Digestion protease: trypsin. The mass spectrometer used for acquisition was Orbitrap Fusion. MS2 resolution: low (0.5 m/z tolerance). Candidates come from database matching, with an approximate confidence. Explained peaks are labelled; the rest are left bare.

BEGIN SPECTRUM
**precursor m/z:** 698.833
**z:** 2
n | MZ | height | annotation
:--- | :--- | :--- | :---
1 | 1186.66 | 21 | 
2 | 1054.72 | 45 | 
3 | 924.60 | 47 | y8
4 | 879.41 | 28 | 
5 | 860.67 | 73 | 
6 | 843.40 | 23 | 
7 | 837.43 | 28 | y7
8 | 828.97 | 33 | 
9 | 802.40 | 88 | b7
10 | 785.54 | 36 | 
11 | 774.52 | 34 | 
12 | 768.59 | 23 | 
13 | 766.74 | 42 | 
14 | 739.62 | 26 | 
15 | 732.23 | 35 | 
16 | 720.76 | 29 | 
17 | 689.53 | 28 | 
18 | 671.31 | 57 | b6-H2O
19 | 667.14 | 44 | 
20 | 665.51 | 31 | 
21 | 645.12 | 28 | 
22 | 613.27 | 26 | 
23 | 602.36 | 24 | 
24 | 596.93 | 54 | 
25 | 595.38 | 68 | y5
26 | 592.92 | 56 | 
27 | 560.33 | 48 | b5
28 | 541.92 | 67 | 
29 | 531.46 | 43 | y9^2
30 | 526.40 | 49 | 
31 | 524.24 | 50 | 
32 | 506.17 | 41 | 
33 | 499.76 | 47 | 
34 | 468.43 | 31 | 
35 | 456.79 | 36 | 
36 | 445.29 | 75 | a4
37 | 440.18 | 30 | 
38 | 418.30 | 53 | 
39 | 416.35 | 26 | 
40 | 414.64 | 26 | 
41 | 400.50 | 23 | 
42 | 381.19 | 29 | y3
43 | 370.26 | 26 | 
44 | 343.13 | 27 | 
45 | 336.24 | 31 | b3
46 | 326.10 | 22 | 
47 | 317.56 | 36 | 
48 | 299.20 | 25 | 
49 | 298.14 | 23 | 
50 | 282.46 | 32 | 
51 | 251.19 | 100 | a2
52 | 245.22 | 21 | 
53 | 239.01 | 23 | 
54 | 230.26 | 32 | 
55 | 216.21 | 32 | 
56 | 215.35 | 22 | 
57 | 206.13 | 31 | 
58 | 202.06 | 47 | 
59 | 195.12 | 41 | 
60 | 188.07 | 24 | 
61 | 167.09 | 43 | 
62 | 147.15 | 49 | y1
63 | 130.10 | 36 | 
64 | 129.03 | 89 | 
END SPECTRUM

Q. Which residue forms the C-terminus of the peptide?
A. K, that is, lysine.

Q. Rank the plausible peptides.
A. MFGHSEIITSM(+15.99)K
How sure: 0.99
Close rivals: none

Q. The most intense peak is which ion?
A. The peak at m/z 251.19 is a2: the first 2 residues (MF), charge 1+, minus CO.

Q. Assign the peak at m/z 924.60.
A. The identity of the m/z 924.60 peak is y8: the last 8 residues (SEIITSMK), charge 1+.

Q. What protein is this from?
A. WD repeat-containing protein 62 (WDR62, O43379), residues 711 to 722.